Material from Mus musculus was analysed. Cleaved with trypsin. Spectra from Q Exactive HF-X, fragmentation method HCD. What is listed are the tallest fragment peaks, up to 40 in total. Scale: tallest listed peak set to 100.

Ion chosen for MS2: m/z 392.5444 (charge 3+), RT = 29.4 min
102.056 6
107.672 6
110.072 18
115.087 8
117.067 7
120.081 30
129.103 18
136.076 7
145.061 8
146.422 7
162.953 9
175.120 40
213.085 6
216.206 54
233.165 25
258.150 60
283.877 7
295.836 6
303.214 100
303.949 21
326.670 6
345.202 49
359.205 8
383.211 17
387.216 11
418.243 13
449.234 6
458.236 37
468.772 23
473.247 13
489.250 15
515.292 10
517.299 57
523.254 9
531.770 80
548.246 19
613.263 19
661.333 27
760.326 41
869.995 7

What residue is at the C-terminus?
Arginine, i.e. R.

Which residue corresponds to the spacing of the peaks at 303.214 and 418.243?
The residue matching the gap of 115.029 is aspartate (D), residue mass 115.027.

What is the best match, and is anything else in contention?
{"LFERDPDKR": 0.99}

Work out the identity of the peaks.
y1 at 175.120; y2 at 303.214; y3 at 418.243; y4 at 515.292; y4^2 at 258.150; y7^2 at 458.236; y8^2 at 531.770; b5 at 661.333; y7-H2O^2 at 449.234; y8-NH3^2 at 523.254; a2 at 233.165; internal DP at 213.085; internal FERD at 548.246; Imm-E at 102.056; Imm-F at 120.081

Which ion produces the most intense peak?
m/z 303.214 is identified as y2, representing the last 2 residues (KR), charge 1+.